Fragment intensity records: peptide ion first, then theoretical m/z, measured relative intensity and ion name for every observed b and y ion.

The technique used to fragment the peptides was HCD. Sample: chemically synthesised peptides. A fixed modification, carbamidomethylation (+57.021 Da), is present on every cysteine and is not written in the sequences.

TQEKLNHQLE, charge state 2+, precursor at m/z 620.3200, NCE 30
148.060;130 "y1"
230.114;619 "b2"
261.145;180 "y2"
359.156;180 "b3"
389.203;80 "y3"
426.222;130 "b7^2"
487.251;50 "b4"
490.251;999 "b8^2"
505.767;60 "y8^2"
526.262;170 "y4"
546.793;490 "b9^2"
569.796;50 "y9^2"
600.335;100 "b5"
640.305;100 "y5"
714.378;60 "b6"
753.389;140 "y6"
851.437;350 "b7"
881.484;160 "y7"
979.496;100 "b8"
1010.527;370 "y8"

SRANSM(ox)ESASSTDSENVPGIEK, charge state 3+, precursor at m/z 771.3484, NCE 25
147.113;66 "y1"
276.155;118 "y2"
440.185;131 "b8^2"
475.703;92 "b9^2"
519.219;131 "b10^2"
543.314;999 "y5"
642.382;105 "y6"
663.288;66 "b6"
756.425;210 "y7"
792.331;66 "b7"
835.832;184 "b16^2"
879.362;66 "b8"
885.366;250 "b17^2"
885.468;105 "y8"
950.400;263 "b9"
972.500;105 "y9"
1037.432;118 "b10"
1087.527;276 "y10"
1124.464;79 "b11"
1188.574;171 "y11"
1225.511;79 "b12"
1275.606;79 "y12"
1340.538;79 "b13"

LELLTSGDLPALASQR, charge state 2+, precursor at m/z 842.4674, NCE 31
175.119;80 "y1"
243.134;999 "b2"
303.178;30 "y2"
356.218;729 "b3"
390.210;140 "y3"
461.247;170 "y4"
469.302;70 "b4"
570.350;50 "b5"
574.331;70 "y5"
645.368;40 "y6"
657.382;10 "b6"
742.421;939 "y7"
829.430;50 "b8"
855.505;440 "y8"
970.532;150 "y9"
1027.553;430 "y10"
1114.585;629 "y11"
1215.633;769 "y12"
1328.717;170 "y13"
1441.801;40 "y14"

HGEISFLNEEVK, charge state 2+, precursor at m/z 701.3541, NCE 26
147.113;350 "y1"
195.088;739 "b2"
246.181;539 "y2"
324.130;549 "b3"
375.224;140 "y3"
392.703;40 "b7^2"
437.214;549 "b4"
449.725;20 "b8^2"
504.266;40 "y4"
514.246;170 "b9^2"
524.246;160 "b5"
578.767;80 "b10^2"
618.309;190 "y5"
671.315;150 "b6"
731.393;150 "y6"
784.399;320 "b7"
878.462;180 "y7"
898.442;180 "b8"
965.494;759 "y8"
1027.484;180 "b9"
1078.578;440 "y9"
1156.527;669 "b10"
1207.620;519 "y10"
1255.595;310 "b11"
1264.642;999 "y11"

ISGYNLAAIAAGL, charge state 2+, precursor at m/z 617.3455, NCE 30
132.102;519 "y1"
189.123;999 "y2"
201.123;869 "b2"
260.160;300 "y3"
331.198;220 "y4"
421.208;10 "b4"
444.282;70 "y5"
515.319;40 "y6"
535.251;130 "b5"
586.356;10 "y7"
648.335;60 "b6"
719.372;110 "b7"
790.409;519 "b8"
903.493;180 "b9"
974.531;110 "b10"
1045.568;20 "b11"
1102.589;90 "b12"

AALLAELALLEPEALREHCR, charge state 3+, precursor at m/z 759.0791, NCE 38
143.081;180 "b2"
175.119;300 "y1"
256.166;939 "b3"
335.150;90 "y2"
369.250;210 "b4"
440.287;100 "b5"
471.240;200 "y7^2"
472.209;210 "y3"
569.329;150 "b6"
584.288;999 "y9^2"
601.251;110 "y4"
648.809;210 "y10^2"
682.413;60 "b7"
705.351;400 "y11^2"
761.893;480 "y12^2"
797.412;749 "y13^2"
853.954;500 "y14^2"
918.475;529 "y15^2"
941.473;30 "y7"
953.994;769 "y16^2"
1010.536;260 "y17^2"
1067.078;30 "y18^2"
1167.569;100 "y9"
1409.695;10 "y11"

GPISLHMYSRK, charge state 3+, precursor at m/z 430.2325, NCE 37
147.113;70 "y1"
155.081;509 "b2"
303.214;30 "y2"
355.198;10 "b4"
390.246;140 "y3"
411.208;729 "y6^2"
450.226;10 "b8^2"
467.750;80 "y7^2"
511.266;200 "y8^2"
553.309;619 "y4"
567.808;90 "y9^2"
684.350;999 "y5"
821.409;370 "y6"
934.493;70 "y7"
1021.525;80 "y8"

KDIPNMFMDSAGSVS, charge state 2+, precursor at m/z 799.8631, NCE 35
106.050;40 "y1"
205.118;390 "y2"
244.129;350 "b2"
357.213;999 "b3"
423.713;60 "b7^2"
454.266;30 "b4"
489.233;50 "b8^2"
568.309;220 "b5"
590.262;140 "b10^2"
699.349;440 "b6"
846.418;500 "b7"
977.458;260 "b8"
1092.485;270 "b9"
1179.517;170 "b10"
1250.554;80 "b11"
1307.576;50 "b12"
1394.608;60 "b13"

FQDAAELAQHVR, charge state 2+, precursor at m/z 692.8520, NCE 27
175.119;140 "y1"
274.187;120 "y2"
276.134;509 "b2"
391.161;380 "b3"
411.246;200 "y3"
462.198;110 "b4"
462.257;40 "y8^2"
497.775;70 "y9^2"
533.235;70 "b5"
539.305;220 "y4"
555.289;170 "y10^2"
610.342;500 "y5"
619.318;200 "y11^2"
662.278;100 "b6"
723.426;410 "y6"
775.362;40 "b7"
846.399;40 "b8"
852.469;490 "y7"
923.506;519 "y8"
974.458;20 "b9"
994.543;360 "y9"
1109.570;999 "y10"
1111.517;60 "b10"
1210.585;90 "b11"
1237.628;10 "y11"

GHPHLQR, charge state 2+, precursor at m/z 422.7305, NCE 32
175.119;90 "y1"
195.088;659 "b2"
277.164;120 "y4^2"
303.178;20 "y2"
325.690;140 "y5^2"
416.262;100 "y3"
553.320;110 "y4"
650.373;999 "y5"